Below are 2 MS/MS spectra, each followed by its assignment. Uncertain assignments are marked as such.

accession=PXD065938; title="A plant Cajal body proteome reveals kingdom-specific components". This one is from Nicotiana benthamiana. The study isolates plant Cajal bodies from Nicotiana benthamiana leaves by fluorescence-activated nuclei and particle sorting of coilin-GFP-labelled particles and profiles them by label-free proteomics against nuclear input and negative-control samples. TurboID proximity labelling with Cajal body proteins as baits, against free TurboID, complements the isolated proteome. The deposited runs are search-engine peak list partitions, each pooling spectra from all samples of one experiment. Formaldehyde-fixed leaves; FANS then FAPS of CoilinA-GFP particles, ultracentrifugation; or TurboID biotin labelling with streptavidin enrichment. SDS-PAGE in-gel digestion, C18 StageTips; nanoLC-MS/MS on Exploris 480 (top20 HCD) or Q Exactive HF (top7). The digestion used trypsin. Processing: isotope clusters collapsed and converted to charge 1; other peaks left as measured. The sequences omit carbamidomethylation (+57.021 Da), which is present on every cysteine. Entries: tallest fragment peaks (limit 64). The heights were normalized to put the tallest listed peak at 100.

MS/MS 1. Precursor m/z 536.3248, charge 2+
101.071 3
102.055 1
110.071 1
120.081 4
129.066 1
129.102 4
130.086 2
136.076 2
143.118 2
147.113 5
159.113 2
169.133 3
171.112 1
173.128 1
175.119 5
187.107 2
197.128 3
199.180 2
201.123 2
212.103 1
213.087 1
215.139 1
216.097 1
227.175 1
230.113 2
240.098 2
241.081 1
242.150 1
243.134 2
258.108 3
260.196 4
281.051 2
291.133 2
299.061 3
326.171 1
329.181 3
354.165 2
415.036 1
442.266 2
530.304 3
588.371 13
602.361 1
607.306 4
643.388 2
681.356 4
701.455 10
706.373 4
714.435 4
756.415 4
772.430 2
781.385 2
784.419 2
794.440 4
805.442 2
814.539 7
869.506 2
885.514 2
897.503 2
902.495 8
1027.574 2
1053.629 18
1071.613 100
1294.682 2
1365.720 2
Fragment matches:
y1: 147.11
y2: 260.20
y5: 588.37
y6: 701.46
y7: 814.54
b2: 258.11
y1-H2O: 129.10
y1-NH3: 130.09
b2-H2O: 240.10
b2-NH3: 241.08
b3-NH3: 354.17
b6-H2O: 681.36
b7-H2O: 794.44
a1: 101.07
a2: 230.11
internal ISQ: 329.18
internal IISQ: 442.27
imm. E: 102.06
Peptide call: QEIISQIIK [50%] or QEIISQILK [50%]
Observed mass: 1070.635 Da

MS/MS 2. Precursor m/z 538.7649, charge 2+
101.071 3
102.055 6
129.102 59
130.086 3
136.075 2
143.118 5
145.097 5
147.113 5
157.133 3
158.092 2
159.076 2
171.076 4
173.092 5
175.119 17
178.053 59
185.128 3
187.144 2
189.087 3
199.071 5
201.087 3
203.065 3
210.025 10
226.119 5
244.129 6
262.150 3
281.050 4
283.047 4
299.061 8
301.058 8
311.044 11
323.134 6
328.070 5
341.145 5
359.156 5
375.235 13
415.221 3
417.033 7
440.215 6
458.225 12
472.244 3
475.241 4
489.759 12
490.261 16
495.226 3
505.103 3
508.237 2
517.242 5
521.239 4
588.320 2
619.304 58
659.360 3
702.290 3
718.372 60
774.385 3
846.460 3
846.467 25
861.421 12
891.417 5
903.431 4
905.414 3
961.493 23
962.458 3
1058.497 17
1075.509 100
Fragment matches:
y1: 175.12
y2: 262.15
y3: 375.24
y4: 490.26
y5: 619.30
y6: 718.37
y7: 846.47
y8: 961.49
b3: 359.16
b4: 458.23
b6: 702.29
y1-NH3: 158.09
y7-NH3²⁺: 415.22
b3-H2O: 341.15
b4-H2O: 440.22
a2: 203.07
imm. E: 102.06
Peptide call: DDKVEDLSR [99%]
Calculated monoisotopic mass: 1075.5146 Da
Mass error: +0.6 ppm
Bonds covered: 8 of 8
Observed mass: 1075.515 Da